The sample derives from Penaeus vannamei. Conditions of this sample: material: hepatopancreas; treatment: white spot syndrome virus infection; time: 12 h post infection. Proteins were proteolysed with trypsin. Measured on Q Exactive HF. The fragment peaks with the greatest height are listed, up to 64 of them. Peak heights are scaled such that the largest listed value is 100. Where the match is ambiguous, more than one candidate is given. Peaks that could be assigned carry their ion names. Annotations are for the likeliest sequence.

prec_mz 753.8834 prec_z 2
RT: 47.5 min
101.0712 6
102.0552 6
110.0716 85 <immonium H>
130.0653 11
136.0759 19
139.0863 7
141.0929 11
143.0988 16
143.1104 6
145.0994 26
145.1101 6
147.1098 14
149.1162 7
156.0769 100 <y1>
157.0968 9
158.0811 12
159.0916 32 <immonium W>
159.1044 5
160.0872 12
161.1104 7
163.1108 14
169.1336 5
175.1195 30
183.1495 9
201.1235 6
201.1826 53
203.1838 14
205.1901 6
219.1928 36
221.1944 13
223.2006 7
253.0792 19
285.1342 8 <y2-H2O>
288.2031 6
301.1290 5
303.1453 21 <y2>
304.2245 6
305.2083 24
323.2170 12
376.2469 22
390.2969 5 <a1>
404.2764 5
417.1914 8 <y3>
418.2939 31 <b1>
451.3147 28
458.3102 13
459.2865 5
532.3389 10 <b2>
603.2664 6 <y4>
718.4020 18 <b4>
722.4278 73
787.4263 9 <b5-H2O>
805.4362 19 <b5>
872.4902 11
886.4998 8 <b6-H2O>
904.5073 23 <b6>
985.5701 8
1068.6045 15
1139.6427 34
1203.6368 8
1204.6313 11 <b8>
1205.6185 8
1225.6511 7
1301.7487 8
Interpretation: [+304.2054]-LNADSVWNFH
Match confidence: 99%
Mods: an iTRAQ 8-plex tag on the N-terminus
Calculated mass: 1505.7570 Da
Precursor error: -3.1 ppm
Intensity explained: 36%
Cleavages seen: 8 of 9
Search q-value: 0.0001
Source protein: protein-glutamine gamma-glutamyltransferase (C7M84_009443, A0A423T6S9)
Position in protein: 369-378
Stretches of unproven order: A3-D4